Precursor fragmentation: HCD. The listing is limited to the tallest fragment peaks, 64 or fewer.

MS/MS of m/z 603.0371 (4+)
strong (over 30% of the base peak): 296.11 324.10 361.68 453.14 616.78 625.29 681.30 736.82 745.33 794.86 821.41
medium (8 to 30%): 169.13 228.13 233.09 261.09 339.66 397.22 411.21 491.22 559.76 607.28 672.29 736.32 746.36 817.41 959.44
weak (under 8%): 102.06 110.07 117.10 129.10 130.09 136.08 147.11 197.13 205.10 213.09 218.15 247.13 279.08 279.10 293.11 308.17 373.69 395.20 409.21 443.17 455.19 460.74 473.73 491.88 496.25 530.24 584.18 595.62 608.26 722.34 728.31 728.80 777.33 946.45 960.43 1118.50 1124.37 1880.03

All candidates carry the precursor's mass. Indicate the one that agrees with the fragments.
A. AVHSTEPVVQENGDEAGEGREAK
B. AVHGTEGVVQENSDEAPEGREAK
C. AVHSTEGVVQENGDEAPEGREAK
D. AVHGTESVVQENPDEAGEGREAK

Select A (AVHSTEPVVQENGDEAGEGREAK).

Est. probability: 99%
Marked peaks: 102.06 imm E | 110.07 imm H | 129.10 y1-H2O | 130.09 y1-NH3 | 147.11 y1 | 169.13 internal PV-CO | 197.13 internal PV | 218.15 y2 | 228.13 internal VQ | 308.17 b3 | 361.68 b7++ | 373.69 y7++ | 395.20 b4 | 409.21 y8++ | 411.21 b8++ | 455.19 internal HSTE | 460.74 b9++ | 473.73 y9++ | 496.25 b5 | 530.24 y15+++ | 559.76 y11++ | 595.62 y17+++ | 607.28 b6-H2O | 608.26 y12-NH3++ | 616.78 y12++ | 625.29 b6 | 672.29 y13-H2O++ | 681.30 y13++ | 722.34 b7 | 736.32 y14-H2O++ | 736.82 y14-NH3++ | 745.33 y14++ | 794.86 y15++ | 817.41 y8 | 821.41 b8 | 946.45 y9 | 1118.50 y11